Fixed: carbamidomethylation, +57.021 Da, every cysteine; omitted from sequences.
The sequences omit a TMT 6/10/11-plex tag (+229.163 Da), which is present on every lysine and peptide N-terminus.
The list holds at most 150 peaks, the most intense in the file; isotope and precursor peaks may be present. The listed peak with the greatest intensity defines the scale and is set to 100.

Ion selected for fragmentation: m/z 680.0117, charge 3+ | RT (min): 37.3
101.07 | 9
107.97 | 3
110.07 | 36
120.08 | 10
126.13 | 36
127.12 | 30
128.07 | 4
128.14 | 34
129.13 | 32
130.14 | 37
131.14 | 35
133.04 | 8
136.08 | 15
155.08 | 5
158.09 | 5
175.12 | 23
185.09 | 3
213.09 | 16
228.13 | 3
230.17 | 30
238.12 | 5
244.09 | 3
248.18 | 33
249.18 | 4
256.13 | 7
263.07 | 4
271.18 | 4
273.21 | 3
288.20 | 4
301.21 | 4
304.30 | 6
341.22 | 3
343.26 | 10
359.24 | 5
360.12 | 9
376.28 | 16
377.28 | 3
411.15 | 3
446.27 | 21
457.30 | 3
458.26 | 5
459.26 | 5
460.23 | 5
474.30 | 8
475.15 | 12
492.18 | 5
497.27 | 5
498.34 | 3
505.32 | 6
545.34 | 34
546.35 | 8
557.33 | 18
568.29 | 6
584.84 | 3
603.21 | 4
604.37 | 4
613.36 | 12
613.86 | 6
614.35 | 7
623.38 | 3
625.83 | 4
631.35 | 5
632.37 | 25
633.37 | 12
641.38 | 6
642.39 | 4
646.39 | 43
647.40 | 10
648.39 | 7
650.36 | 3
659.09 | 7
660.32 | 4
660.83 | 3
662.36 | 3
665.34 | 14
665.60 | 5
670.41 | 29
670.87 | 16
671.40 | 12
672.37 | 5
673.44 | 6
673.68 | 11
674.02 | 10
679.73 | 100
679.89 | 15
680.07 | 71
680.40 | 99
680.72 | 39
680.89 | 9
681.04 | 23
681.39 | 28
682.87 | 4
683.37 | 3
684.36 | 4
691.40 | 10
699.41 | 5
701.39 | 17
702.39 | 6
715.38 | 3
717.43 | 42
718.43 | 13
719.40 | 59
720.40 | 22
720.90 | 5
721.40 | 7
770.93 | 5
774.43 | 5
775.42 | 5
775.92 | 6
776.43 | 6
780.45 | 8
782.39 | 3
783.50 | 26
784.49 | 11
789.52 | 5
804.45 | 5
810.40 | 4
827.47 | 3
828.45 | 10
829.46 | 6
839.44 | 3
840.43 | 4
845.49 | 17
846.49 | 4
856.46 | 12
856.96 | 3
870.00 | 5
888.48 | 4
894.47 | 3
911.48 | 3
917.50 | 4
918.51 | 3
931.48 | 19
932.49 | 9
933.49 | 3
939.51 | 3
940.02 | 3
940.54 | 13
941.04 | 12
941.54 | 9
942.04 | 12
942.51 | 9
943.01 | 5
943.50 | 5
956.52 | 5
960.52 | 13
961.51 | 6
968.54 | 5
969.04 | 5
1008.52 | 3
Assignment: IMASSPDM[Oxidation]DQATVSALR (prob. 0.99)
Molecular formula: C81[13C]4H145N22[15N]O30S2
Calculated mass: 2037.0074 Da
Error: +2.9 ppm
Explained intensity: 40%
Backbone bonds with an ion: 14 of 16
Protein: Pyrroline-5-carboxylate reductase (Pycr1, A0ABK0LMJ1)
Protein's organism: Rattus norvegicus
Measured neutral mass: 2037.013 Da
Ion assignments: b5 = 719.40, y6 = 646.39, y7 = 717.43, tag reporter = 130.14, tag reporter = 126.13, tag reporter = 131.14, tag reporter = 128.14, b3 = 545.34, tag reporter = 129.13, intact tag = 230.17, tag reporter = 127.12, b4 = 632.37, y1 = 175.12, b5 iso1 = 720.40, y4 = 446.27, b7 = 931.48, y8 = 845.49, b5-H2O = 701.39, y9 = 960.52, y7 iso1 = 718.43, b4 iso1 = 633.37, internal PDM[Oxidation]D = 475.15, b1 = 343.26, y8-NH3 = 828.45, a5 = 691.40, Imm-Q = 101.07, internal PDM[Oxidation] = 360.12, b3 iso1 = 546.35, b2 = 474.30, b4-H2O = 614.35, b5 iso2 = 721.40, b5-H2O iso1 = 702.39, y8-NH3 iso1 = 829.46, y7-H2O = 699.41, y1-NH3 = 158.09, y3 = 359.24, y12^2 = 660.32, y2 = 288.20, y2-NH3 = 271.18, y8 iso1 = 846.49, a4 = 604.37, internal PDM[Oxidation]DQ = 603.21, y8-H2O = 827.47

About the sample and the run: Species of origin: Rattus norvegicus. The sample: material: adenohypophysis; multiplexed conditions: negative control and GnRH (gonadorelin) treated. For digestion, trypsin was used. Instrument and fragmentation method: Q Exactive HF, HCD.